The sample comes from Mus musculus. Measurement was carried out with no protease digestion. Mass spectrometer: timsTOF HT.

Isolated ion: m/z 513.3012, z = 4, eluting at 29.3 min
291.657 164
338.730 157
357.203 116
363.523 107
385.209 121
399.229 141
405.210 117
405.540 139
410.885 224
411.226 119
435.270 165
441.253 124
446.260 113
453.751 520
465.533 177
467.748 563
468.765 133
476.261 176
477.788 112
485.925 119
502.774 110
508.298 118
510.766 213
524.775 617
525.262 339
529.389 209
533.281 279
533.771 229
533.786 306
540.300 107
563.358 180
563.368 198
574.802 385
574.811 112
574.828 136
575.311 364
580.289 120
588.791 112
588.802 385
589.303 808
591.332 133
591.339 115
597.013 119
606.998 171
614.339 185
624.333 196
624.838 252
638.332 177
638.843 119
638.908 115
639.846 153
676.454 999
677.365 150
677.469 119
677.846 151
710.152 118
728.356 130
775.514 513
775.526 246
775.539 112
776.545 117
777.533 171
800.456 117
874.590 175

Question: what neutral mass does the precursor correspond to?
It comes to 2049.176 Da, via (m/z − 1.00728) × 4.

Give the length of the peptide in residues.
It contains 17 residues.

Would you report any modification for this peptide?
No, none.

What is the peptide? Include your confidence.
ARRTNSTFNQVVLKRLF
Certainty: 99%

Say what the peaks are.
291.657  b5-NH3^2
338.730  y5^2
385.209  b7-H2O^2
435.270  y3
467.748  b8^2
524.775  b9^2
563.368  y4
580.289  b10-NH3^2
588.802  b10^2
591.339  b15^3
638.332  b11^2
676.454  y5
775.514  y6
874.590  y7